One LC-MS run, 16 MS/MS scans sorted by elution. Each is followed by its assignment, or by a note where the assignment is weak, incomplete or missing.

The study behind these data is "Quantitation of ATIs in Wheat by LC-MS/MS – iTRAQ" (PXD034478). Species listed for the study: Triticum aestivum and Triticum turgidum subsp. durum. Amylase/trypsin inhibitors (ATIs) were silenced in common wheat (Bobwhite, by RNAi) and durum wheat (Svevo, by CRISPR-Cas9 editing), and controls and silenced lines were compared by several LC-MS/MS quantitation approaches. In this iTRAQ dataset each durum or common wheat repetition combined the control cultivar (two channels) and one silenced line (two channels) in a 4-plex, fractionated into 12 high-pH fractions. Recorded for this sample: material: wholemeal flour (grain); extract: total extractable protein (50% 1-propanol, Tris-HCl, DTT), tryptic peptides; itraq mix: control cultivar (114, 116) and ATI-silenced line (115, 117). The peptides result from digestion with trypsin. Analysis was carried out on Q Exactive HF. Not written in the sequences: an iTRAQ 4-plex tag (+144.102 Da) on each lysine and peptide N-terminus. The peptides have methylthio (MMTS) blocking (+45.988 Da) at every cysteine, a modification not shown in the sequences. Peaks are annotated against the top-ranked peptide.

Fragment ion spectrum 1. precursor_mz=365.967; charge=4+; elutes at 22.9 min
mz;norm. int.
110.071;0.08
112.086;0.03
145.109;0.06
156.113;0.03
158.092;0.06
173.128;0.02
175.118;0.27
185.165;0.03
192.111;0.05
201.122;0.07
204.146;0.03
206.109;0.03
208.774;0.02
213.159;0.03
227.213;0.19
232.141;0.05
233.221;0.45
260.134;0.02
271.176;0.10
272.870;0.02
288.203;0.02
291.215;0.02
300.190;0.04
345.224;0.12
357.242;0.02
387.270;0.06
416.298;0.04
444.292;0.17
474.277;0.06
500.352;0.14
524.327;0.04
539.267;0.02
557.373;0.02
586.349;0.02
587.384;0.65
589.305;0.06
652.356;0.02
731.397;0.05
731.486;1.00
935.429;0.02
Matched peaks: immonium H at 110.071; immonium R-NH3 at 112.086; whole tag at 145.109; y1-NH3 at 158.092; y1 at 175.118; b2²⁺ at 206.109; y3 at 387.270; y4 at 524.327; b4 at 539.267; b5 at 652.356
Proposed peptides:
  EHGALLTAHLVR	90%
Chemical formula: C62[13C]3H109N20[15N]O17
Theoretical neutral mass: 1459.8381 Da
Cleavages seen: 6 of 11
Taxon: Triticum turgidum
Precursor neutral mass: 1459.839 Da

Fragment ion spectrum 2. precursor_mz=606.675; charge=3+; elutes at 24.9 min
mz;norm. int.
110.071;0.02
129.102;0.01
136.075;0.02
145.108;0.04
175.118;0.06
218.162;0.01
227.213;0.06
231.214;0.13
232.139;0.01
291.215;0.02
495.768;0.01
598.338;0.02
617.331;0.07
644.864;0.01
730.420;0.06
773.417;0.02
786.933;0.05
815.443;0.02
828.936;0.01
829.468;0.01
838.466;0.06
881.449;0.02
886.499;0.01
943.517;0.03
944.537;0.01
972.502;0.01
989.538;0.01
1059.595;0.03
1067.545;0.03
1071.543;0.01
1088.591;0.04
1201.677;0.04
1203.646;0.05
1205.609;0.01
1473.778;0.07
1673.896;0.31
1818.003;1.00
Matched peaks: immonium Y at 136.075; whole tag at 145.108; y1 at 175.118; a1 at 218.162; b4-NH3 at 598.338; y6 at 617.331; b11²⁺ at 644.864; y7 at 730.420; y15²⁺ at 786.933; y9 at 886.499; y10 at 943.517; b8-NH3 at 972.502; b8 at 989.538; b9 at 1088.591; b10 at 1201.677; y12 at 1203.646; b13 at 1473.778; parent at 1818.003
Proposed peptides:
  TVNRPYGGVLSGQAVR	99%
Chemical formula: C76[13C]3H132N25[15N]O23
Theoretical neutral mass: 1817.0030 Da
Cleavages seen: 10 of 15
Precursor neutral mass: 1817.003 Da

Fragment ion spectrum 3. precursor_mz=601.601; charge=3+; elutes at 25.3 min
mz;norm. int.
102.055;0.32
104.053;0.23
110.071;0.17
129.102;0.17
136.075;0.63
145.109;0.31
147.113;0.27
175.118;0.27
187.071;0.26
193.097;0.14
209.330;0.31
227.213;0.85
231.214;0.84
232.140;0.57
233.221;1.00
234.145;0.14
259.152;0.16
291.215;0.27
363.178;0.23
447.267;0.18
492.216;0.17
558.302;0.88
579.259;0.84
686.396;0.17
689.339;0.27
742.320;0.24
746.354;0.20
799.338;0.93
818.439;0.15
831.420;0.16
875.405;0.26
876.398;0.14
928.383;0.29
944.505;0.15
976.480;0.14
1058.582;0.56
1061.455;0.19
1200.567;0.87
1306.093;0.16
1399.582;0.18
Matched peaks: immonium E at 102.055; immonium M at 104.053; immonium Y at 136.075; whole tag at 145.109; y1 at 175.118; internal GE at 187.071; y2 at 232.140; y3 at 363.178; y4 at 492.216; b3 at 558.302; y5 at 579.259; b4 at 689.339; y6 at 742.320; y7 at 799.338; b6 at 875.405; y8 at 928.383
Proposed peptides:
  REQMGEEGYSEMGR	99%
Chemical formula: C69[13C]3H115N22[15N]O27S2
Theoretical neutral mass: 1801.7845 Da
Cleavages seen: 10 of 13
Precursor neutral mass: 1801.781 Da

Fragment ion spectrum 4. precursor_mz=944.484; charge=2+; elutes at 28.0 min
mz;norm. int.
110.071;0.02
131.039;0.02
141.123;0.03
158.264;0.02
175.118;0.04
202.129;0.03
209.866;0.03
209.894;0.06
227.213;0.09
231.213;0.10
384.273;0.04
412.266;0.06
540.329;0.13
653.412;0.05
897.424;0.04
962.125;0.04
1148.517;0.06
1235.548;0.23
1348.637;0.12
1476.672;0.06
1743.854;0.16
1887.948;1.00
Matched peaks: immonium H at 110.071; y1 at 175.118; b1 at 202.129; a3 at 384.273; b3 at 412.266; b4 at 540.329; b5 at 653.412; y8 at 897.424; y10 at 1148.517; y11 at 1235.548; y12 at 1348.637; y13 at 1476.672; parent at 1887.948
Proposed peptides:
  GPIQLSHNYNYGPAGR	45%
  GPIQISHNYNYGPAGR	45%
The sequence fits with Ile and with Leu.
Precursor neutral mass: 1886.953 Da

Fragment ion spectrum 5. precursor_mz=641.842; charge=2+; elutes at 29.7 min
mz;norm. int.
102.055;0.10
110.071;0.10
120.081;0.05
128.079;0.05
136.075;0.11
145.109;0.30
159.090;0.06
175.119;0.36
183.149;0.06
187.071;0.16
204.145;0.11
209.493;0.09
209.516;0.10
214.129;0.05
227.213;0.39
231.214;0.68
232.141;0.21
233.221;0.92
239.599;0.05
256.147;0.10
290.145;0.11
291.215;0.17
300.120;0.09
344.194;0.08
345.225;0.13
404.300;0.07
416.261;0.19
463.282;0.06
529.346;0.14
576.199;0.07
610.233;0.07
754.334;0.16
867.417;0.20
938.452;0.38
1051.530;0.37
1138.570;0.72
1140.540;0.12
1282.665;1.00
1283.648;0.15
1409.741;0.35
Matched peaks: immonium E at 102.055; immonium Y at 136.075; whole tag at 145.109; y1 at 175.119; a1 at 204.145; b1 at 232.141; y2 at 290.145; b2 at 345.225; b3 at 416.261; b4 at 529.346; y6 at 754.334; y7 at 867.417; y8 at 938.452; y9 at 1051.530; parent at 1282.665
Proposed peptides:
  SIALYATEDR	99%
Chemical formula: C53[13C]3H91N14[15N]O19
Theoretical neutral mass: 1281.6687 Da
Cleavages seen: 6 of 9
Precursor neutral mass: 1281.669 Da

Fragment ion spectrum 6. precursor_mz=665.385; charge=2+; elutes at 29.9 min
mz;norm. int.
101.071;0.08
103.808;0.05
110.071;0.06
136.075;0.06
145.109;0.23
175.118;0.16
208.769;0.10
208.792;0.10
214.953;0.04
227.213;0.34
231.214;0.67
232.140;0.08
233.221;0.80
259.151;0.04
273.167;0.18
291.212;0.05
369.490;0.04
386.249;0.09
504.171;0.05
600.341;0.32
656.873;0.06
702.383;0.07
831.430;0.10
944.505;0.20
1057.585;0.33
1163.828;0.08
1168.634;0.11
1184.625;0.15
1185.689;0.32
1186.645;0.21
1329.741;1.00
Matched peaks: immonium Q at 101.071; whole tag at 145.109; y1 at 175.118; y2 at 232.140; b1 at 273.167; b2 at 386.249; parent-NH3²⁺ at 656.873; y6 at 702.383; y7 at 831.430; y8 at 944.505; y9 at 1057.585
Proposed peptides:
  QILEQQLTGR	98%
Chemical formula: C54[13C]3H100N17[15N]O18
Theoretical neutral mass: 1328.7534 Da
Cleavages seen: 6 of 9
Precursor neutral mass: 1328.755 Da

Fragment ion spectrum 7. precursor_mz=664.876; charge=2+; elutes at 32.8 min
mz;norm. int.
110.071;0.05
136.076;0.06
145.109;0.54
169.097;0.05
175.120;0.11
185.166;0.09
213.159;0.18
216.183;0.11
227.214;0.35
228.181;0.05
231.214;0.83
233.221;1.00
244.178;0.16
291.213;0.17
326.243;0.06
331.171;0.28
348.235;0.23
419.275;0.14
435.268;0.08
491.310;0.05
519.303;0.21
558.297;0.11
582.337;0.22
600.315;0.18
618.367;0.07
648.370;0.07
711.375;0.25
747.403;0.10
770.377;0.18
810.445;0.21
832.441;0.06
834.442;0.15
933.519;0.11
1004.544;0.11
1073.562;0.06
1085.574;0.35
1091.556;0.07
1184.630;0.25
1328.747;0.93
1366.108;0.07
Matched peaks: immonium Y at 136.076; whole tag at 145.109; a1 at 216.183; b1 at 244.178; y1 at 291.213; y2 at 348.235; y3 at 419.275; a3 at 491.310; b3 at 519.303; y4 at 582.337; b4 at 618.367; y5 at 711.375; b5 at 747.403; y6 at 810.445; y8 at 1085.574; parent at 1328.747
Proposed peptides:
  VFQVEYAGK	99%
Chemical formula: C57[13C]6H97N13[15N]2O16
Theoretical neutral mass: 1327.7380 Da
Cleavages seen: 7 of 8
Precursor neutral mass: 1327.737 Da

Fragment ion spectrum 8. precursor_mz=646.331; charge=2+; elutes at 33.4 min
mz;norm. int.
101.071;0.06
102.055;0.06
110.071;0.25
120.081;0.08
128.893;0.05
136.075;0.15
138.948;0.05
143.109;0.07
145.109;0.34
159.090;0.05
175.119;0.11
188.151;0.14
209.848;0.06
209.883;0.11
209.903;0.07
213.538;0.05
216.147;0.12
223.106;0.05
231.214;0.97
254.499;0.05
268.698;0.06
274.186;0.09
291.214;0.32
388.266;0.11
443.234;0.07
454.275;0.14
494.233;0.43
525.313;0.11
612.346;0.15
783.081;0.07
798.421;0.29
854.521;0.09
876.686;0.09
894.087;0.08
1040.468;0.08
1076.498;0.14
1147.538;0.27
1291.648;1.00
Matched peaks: immonium Y at 136.075; whole tag at 145.109; immonium W at 159.090; a1 at 188.151; b1 at 216.147; y1-NH3 at 274.186; y1 at 291.214; y2 at 454.275; b3 at 494.233; y3 at 525.313; y4 at 612.346; y5 at 798.421; y7 at 1076.498; parent at 1291.648
Proposed peptides:
  AYDWSAYK	99%
Chemical formula: C56[13C]6H86N12[15N]2O16
Theoretical neutral mass: 1290.6488 Da
Cleavages seen: 6 of 7
Precursor neutral mass: 1290.647 Da

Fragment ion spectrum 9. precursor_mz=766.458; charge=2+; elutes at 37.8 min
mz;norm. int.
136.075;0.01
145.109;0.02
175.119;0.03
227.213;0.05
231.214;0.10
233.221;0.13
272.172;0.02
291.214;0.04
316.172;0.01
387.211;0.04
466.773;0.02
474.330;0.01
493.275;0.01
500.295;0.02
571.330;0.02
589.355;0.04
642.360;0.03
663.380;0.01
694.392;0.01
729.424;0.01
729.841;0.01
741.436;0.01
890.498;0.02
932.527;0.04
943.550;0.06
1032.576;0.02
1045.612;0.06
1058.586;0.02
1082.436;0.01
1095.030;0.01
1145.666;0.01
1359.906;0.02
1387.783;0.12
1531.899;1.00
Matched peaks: whole tag at 145.109; y1 at 175.119; b6²⁺ at 466.773; b2 at 474.330; b3 at 589.355; y7 at 729.424; b6 at 932.527; y9 at 943.550; b7 at 1045.612; y10 at 1058.586; parent at 1531.899
Proposed peptides:
  GKDITELLAAGR	90%
Chemical formula: C61[13C]6H118N18[15N]2O20
Theoretical neutral mass: 1530.8973 Da
Cleavages seen: 6 of 11
Precursor neutral mass: 1530.901 Da

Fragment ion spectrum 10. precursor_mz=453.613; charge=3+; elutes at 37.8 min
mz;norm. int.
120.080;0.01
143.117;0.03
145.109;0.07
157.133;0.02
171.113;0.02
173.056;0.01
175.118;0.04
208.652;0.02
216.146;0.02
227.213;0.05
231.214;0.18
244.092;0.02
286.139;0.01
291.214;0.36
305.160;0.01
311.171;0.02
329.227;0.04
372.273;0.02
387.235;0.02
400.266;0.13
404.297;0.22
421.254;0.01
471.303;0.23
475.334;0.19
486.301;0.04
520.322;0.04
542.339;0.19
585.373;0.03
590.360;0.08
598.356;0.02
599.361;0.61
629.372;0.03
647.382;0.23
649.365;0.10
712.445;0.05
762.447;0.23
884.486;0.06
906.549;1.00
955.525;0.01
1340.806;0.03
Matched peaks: internal GL-CO at 143.117; whole tag at 145.109; internal GL at 171.113; internal GD at 173.056; b1 at 216.146; internal GDA at 244.092; internal LGD at 286.139; y1 at 291.214; b2 at 329.227; a3 at 372.273; b3 at 400.266; y2 at 404.297; b4 at 471.303; y3 at 475.334; b5 at 542.339; y4 at 590.360; b6 at 599.361; y5-H2O at 629.372; y5 at 647.382; b7 at 712.445; b9 at 884.486; b10 at 955.525
Proposed peptides:
  ALAAAGLGDAIK	99%
Chemical formula: C55[13C]6H107N15[15N]2O17
Theoretical neutral mass: 1357.8173 Da
Cleavages seen: 11 of 11
Precursor neutral mass: 1357.817 Da

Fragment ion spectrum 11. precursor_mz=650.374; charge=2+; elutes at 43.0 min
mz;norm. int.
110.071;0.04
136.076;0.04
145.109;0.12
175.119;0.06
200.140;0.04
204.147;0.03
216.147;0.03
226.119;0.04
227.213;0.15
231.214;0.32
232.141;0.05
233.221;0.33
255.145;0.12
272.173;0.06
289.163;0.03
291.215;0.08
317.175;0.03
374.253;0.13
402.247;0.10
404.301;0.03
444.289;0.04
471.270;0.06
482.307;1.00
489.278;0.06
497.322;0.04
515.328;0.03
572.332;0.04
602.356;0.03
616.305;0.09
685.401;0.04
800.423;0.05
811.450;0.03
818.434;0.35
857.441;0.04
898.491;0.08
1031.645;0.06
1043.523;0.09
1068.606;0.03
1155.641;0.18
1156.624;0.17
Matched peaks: whole tag at 145.109; y1 at 175.119; a1 at 204.147; b1 at 232.141; y2-NH3 at 255.145; y2 at 272.173; b2 at 289.163; a3 at 374.253; b3 at 402.247; b4-H2O at 471.270; y4 at 482.307; b4 at 489.278; b5 at 602.356; b6-H2O at 685.401; b7-H2O at 800.423; b7 at 818.434; y8 at 898.491; y10 at 1068.606
Proposed peptides:
  SGLSLTDPLPR	99%
Chemical formula: C54[13C]3H98N15[15N]O18
Theoretical neutral mass: 1298.7316 Da
Cleavages seen: 8 of 10
Precursor neutral mass: 1298.733 Da

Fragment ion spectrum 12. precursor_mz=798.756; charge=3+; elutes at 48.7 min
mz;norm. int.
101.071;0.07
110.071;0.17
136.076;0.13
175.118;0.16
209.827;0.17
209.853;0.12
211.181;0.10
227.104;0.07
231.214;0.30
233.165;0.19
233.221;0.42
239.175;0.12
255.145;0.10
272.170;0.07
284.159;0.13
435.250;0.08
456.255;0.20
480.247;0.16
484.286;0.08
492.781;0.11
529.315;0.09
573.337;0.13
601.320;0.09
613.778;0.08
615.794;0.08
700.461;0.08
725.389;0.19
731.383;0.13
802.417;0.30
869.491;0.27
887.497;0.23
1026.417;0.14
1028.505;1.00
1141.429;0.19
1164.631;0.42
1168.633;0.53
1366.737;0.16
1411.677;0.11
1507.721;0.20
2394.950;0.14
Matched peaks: y1 at 175.118; y2-NH3 at 255.145; y2 at 272.170; b7-H2O²⁺ at 435.250; y4 at 456.255; b8²⁺ at 492.781; b3 at 529.315; y7 at 731.383; y8 at 802.417; b7-H2O at 869.491; b7 at 887.497; y10 at 1028.505; b12 at 1366.737
Proposed peptides:
  RLDLSASPPVADPEAGAFPSPR	90%
Chemical formula: C103[13C]3H168N29[15N]O33
Theoretical neutral mass: 2393.2461 Da
Cleavages seen: 9 of 21
Precursor neutral mass: 2393.246 Da

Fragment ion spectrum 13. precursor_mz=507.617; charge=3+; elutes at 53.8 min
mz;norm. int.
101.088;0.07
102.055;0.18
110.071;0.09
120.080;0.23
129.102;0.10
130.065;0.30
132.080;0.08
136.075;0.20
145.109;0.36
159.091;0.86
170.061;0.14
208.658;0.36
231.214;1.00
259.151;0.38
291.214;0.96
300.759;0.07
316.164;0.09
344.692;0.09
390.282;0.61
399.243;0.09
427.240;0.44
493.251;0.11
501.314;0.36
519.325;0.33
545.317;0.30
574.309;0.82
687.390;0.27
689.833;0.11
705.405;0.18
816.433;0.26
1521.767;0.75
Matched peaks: immonium E at 102.055; immonium F at 120.080; whole tag at 145.109; immonium W at 159.091; b1 at 259.151; y1 at 291.214; internal PAF at 316.164; y4-NH3²⁺ at 344.692; y2 at 390.282; a3 at 399.243; b3 at 427.240; y3-H2O at 501.314; y3 at 519.325; b4 at 574.309; b5 at 687.390; y4 at 705.405; b6 at 816.433
Proposed peptides:
  NPAFLEWEVK	99%
Chemical formula: C67[13C]6H109N15[15N]2O18
Theoretical neutral mass: 1519.8278 Da
Cleavages seen: 8 of 9
Precursor neutral mass: 1519.829 Da

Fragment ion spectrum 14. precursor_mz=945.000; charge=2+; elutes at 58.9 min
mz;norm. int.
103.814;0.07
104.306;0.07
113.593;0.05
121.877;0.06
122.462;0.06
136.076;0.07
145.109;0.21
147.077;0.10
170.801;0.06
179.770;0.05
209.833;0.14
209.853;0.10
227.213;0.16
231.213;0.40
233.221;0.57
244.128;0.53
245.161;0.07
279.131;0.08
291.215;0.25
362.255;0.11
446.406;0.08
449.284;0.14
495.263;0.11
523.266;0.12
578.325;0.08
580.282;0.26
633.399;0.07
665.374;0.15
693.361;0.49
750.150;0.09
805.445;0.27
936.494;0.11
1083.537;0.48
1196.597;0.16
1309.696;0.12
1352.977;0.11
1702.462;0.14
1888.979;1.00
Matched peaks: immonium Y at 136.076; whole tag at 145.109; y1 at 291.215; y2 at 362.255; y3 at 449.284; a4 at 495.263; b4 at 523.266; y4 at 578.325; b5 at 580.282; a6 at 665.374; b6 at 693.361; y6 at 805.445; parent-NH3²⁺ at 936.494; y8 at 1083.537; y10 at 1309.696; parent at 1888.979
Proposed peptides:
  SSGFGLIYDNLESAK	99%
Chemical formula: C79[13C]6H133N19[15N]2O27
Theoretical neutral mass: 1887.9822 Da
Cleavages seen: 9 of 14
Precursor neutral mass: 1887.985 Da

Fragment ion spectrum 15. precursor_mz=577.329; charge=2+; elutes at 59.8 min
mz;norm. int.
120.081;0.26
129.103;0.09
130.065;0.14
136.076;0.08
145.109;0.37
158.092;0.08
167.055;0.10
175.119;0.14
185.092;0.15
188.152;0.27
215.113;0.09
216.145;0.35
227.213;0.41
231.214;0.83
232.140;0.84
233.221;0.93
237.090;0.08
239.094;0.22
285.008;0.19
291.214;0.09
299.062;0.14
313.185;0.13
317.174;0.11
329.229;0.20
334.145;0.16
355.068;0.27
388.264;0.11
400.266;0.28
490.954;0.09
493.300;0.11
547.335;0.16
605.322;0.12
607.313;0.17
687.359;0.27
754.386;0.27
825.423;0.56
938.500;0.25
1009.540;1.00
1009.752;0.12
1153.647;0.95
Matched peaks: immonium F at 120.081; whole tag at 145.109; y1-NH3 at 158.092; y1 at 175.119; a1 at 188.152; y2-NH3 at 215.113; b1 at 216.145; y2 at 232.140; b2 at 329.229; b3 at 400.266; b4 at 547.335; y5 at 607.313; y6 at 754.386; y7 at 825.423; y8 at 938.500; parent at 1153.647
Proposed peptides:
  AIAFLFDGR	99%
Chemical formula: C52[13C]3H84N13[15N]O13
Theoretical neutral mass: 1152.6413 Da
Cleavages seen: 6 of 8
Precursor neutral mass: 1152.643 Da

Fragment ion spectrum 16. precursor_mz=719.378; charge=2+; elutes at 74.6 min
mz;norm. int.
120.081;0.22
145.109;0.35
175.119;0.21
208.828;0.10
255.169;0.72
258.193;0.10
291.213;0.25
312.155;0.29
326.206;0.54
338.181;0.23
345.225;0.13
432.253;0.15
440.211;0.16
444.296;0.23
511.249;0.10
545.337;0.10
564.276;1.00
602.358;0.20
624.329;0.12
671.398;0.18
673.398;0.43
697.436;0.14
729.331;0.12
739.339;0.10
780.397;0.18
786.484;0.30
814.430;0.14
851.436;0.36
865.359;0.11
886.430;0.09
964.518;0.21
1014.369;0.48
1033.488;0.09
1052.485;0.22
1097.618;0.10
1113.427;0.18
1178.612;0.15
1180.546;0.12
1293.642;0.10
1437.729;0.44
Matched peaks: immonium F at 120.081; whole tag at 145.109; b1 at 258.193; y1 at 291.213; y2 at 440.211; y3 at 511.249; y4 at 624.329; b5 at 814.430; y6 at 886.430; y7 at 1033.488; y8 at 1180.546
Proposed peptides:
  LFFFDLACK	90%
Chemical formula: C64[13C]6H104N12[15N]2O14S2
Theoretical neutral mass: 1436.7440 Da
Cleavages seen: 7 of 8
Precursor neutral mass: 1436.741 Da